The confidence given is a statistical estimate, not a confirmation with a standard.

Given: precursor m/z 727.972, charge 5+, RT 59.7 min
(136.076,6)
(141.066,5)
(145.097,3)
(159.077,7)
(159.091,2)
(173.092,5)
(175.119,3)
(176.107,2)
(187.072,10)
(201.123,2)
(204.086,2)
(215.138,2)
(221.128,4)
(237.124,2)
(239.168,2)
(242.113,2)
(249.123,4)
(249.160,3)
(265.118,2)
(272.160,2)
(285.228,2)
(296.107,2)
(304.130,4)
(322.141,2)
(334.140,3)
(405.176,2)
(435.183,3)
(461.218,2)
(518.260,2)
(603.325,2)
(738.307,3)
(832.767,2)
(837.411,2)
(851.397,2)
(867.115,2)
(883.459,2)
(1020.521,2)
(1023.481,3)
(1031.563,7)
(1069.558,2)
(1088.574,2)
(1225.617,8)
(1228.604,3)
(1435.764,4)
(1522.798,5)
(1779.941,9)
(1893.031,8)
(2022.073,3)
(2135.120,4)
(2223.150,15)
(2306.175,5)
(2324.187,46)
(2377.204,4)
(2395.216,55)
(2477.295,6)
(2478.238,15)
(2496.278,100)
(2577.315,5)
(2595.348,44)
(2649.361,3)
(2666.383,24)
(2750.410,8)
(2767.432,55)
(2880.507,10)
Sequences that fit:
1) GEFTGTYITAVTATSNEIKESPLHGTQNTINK[+57.0215]R | low
2) GEFTGTYITAVTATSNEIKESPLH[+57.0215]GTQNTINKR | very low
Ions assigned, assuming the first:
136.076  Y immonium
145.097  int. TA-CO
159.077  a2+
173.092  int. TA
175.119  y1+
187.072  b2+
201.123  int. VT
215.138  int. IT
221.128  int. FT-CO
237.124  int. TY-CO
249.123  int. FT
265.118  int. TY
272.160  int. TAV
304.130  int. GTY-H2O
322.141  int. GTY
334.140  b3+
435.183  b4+
738.307  b7-H2O+
832.767  y22+++
851.397  b8-H2O+
1023.481  b10-H2O+
1031.563  y8+
1088.574  y9+
1225.617  y10+
1435.764  y12+
1522.798  y13+
1779.941  y15+
1893.031  y16+
2022.073  y17+
2223.150  y19+
2306.175  y20-H2O+
2324.187  y20+
2377.204  y21-H2O+
2395.216  y21+
2478.238  y22-H2O+
2496.278  y22+
2577.315  y23-H2O+
2595.348  y23+
2649.361  y24-NH3+
2666.383  y24+
2750.410  y25-NH3+
2767.432  y25+
2880.507  y26+

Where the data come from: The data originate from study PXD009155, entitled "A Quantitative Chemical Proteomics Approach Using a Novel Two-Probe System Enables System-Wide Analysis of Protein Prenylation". Species listed for the study: Homo sapiens and Mus musculus. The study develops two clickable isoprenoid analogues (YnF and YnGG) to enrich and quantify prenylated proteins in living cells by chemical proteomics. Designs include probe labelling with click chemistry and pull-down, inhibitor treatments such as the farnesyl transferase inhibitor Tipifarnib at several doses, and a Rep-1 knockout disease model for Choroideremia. Enzyme: trypsin. The peptides were measured on Q Exactive.